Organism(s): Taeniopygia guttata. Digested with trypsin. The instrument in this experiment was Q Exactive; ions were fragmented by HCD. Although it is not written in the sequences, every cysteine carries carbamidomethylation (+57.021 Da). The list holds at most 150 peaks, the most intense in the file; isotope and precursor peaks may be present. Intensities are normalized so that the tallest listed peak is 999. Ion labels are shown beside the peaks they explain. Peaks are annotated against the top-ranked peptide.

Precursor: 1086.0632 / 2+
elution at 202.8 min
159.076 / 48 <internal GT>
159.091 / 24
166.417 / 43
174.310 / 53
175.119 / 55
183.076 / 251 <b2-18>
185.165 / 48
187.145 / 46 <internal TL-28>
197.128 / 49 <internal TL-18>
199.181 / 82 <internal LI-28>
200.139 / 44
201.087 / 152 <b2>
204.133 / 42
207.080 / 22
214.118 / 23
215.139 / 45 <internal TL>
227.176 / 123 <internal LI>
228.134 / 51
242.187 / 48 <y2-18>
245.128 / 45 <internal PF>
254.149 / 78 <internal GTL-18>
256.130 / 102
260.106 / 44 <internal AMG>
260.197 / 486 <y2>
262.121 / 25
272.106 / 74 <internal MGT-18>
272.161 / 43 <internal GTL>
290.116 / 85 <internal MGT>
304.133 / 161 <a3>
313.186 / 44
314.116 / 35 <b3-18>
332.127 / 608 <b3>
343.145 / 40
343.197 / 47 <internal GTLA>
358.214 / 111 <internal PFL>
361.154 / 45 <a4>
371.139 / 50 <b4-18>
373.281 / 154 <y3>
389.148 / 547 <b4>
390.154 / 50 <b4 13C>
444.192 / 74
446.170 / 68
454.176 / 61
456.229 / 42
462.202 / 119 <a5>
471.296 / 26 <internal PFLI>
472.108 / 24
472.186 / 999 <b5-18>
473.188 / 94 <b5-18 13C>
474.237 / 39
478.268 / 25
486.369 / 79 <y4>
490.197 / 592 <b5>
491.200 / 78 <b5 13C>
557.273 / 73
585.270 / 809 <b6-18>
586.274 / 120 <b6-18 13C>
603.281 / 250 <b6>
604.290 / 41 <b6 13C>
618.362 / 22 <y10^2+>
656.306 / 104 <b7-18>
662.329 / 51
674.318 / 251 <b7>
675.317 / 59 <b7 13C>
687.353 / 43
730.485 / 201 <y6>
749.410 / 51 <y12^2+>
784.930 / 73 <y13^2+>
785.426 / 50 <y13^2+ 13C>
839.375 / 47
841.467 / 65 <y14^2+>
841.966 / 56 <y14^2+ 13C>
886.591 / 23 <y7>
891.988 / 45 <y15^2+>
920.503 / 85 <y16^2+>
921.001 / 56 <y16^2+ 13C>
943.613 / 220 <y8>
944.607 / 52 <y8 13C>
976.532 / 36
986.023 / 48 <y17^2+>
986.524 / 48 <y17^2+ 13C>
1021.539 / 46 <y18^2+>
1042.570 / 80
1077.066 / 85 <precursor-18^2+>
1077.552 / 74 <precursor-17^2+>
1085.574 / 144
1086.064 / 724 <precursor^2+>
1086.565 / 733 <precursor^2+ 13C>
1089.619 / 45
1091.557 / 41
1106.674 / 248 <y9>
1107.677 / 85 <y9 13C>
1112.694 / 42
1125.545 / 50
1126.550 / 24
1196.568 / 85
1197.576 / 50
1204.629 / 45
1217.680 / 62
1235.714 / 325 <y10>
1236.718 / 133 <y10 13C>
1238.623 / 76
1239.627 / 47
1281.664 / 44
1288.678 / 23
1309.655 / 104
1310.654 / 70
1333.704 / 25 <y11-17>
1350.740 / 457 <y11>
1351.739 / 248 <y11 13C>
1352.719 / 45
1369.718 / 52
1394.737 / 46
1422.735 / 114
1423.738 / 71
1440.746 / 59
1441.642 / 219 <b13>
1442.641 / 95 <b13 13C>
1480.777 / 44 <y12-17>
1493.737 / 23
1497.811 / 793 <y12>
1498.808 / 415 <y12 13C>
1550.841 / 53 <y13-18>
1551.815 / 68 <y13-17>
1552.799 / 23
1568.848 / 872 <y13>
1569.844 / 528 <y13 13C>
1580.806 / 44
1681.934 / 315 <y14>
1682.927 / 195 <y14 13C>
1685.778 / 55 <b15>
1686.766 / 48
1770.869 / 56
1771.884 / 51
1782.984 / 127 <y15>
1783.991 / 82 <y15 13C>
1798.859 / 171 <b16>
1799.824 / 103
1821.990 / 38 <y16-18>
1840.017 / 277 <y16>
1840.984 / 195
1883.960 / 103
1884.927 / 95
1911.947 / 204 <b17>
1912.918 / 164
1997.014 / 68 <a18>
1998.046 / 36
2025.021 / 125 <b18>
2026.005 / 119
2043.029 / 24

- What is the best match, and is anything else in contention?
  1. [Acetyl]-SAMGTLAFDEYGRPFLILK, probability 0.99

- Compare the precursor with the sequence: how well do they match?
  Against the calculated m/z of 1086.0639, the error is -0.7 ppm.

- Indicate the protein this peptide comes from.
  T-complex protein 1 subunit epsilon (CCT5, A0A674HGJ6), residues 2 to 20.

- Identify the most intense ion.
  That peak, m/z 472.186, is b5-18: the first 5 residues (SAMGT), charge 1+ after loss of water.